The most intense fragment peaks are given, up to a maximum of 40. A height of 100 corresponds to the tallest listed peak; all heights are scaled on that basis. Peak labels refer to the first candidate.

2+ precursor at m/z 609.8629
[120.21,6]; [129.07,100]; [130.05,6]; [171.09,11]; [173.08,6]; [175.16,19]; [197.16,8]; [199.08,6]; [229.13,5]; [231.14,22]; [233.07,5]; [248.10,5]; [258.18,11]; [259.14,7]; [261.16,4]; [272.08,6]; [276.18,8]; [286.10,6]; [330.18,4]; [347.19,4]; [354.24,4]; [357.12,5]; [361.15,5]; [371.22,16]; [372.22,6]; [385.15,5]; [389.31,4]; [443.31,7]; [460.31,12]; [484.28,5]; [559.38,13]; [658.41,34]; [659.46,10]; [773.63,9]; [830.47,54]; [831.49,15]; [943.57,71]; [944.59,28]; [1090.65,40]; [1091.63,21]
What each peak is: 175.16 = y1 +R, 347.19 = y3 +TA, 460.31 = y4 +L, 559.38 = y5 +V, 658.41 = y6 +V, 773.63 = y7 +D, 830.47 = y8 +G, 943.57 = y9 +L, 1090.65 = y10 +F, 276.18 = b2 +KF, 389.31 = b3 +L, 229.13 = y2-NH3, 330.18 = y3-NH3, 443.31 = y4-NH3, 258.18 = b2-H2O, 371.22 = b3-H2O, 248.10 = a2, 361.15 = a3, 120.21 = imm F, 659.46 = y6 iso1, 831.49 = y8 iso1, 944.59 = y9 iso1, 1091.63 = y10 iso1
Sequence: KFLGDVVLTAR
Reliability: secure
Elemental formula: C56H95N15O15; Matched intensity: 65%; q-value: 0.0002; Measured neutral mass: 1217.711 Da

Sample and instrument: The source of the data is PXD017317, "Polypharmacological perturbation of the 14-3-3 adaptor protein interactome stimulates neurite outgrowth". Organism of origin: Rattus norvegicus. Experimental condition: material: cortical neuron lysate; time: 7 days in vitro; extract: GST-14-3-3 epsilon pull-down. Protease for the digest: trypsin. MS instrument: Orbitrap Fusion. The fragment scans are low resolution (about ±0.5 m/z).